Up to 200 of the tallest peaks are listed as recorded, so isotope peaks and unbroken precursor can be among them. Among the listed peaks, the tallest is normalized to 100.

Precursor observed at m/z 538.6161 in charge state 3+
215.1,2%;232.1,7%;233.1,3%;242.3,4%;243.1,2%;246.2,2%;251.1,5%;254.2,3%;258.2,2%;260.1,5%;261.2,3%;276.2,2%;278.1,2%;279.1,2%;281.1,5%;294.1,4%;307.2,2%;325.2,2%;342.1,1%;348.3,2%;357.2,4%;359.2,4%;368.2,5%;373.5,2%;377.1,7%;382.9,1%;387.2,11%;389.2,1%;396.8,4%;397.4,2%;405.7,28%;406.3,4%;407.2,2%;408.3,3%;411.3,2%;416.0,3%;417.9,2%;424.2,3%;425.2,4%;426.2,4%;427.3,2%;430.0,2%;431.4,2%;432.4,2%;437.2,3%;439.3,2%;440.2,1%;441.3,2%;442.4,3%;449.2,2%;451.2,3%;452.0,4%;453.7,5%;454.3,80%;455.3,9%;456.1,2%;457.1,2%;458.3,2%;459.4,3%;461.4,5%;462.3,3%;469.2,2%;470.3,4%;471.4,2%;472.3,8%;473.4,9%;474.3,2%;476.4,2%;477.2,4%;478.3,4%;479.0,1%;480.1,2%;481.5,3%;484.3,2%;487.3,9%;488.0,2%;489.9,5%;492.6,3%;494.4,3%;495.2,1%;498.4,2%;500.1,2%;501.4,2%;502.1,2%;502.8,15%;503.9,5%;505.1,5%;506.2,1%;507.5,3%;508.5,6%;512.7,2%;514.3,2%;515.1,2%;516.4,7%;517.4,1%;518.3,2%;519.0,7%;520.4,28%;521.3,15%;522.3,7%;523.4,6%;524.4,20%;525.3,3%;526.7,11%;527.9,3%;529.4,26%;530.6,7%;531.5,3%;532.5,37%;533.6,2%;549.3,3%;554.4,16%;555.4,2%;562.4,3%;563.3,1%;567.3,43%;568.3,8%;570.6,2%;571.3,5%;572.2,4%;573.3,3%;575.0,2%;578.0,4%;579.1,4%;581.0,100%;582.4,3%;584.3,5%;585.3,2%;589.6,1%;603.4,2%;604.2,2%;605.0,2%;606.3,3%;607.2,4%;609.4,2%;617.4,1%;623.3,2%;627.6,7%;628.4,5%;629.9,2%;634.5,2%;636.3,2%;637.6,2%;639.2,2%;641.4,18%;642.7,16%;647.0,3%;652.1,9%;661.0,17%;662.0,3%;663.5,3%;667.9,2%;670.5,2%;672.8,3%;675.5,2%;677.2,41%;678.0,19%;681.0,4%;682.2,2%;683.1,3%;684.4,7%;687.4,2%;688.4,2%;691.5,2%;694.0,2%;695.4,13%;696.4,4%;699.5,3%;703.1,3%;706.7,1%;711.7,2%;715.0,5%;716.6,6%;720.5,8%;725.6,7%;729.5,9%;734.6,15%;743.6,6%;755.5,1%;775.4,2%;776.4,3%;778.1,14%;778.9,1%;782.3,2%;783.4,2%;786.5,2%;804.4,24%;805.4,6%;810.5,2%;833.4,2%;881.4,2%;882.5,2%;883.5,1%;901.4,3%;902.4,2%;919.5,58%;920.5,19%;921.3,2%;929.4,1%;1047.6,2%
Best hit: RPAEIKDYSPYFK
Confidence: confident
Modified residues: none
Elemental formula: C76H112N18O21
Calculated monoisotopic mass: 1612.8249 Da
Explained intensity: 44%
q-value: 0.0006
From protein: Keratin, type I cytoskeletal 14 (KRT14, P02533)
Protein positions: 155-167
Order not fixed by the main ion series: A3-E4, P10-Y11
Matched peaks: 254.2 b2; 405.7 b7^2; 454.3 b4; 455.3 b4 13C; 487.3 b8^2; 524.4 y8^2; 532.5 p-18^3; 554.4 y4; 555.4 y4 13C; 567.3 b5; 568.3 b5 13C; 581.0 y9^2; 641.4 y5; 661.0 b11^2; 695.4 b6; 696.4 b6 13C; 729.5 y12^2; 734.6 b12^2; 804.4 y6; 805.4 y6 13C; 810.5 b7; 919.5 y7; 920.5 y7 13C; 1047.6 y8

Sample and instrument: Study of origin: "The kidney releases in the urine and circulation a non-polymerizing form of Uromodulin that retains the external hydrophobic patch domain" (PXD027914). The sample was taken from Homo sapiens. The digest was prepared with trypsin. Ions fragmented via CID. Fragment masses are of low resolution, good to about 0.5 m/z.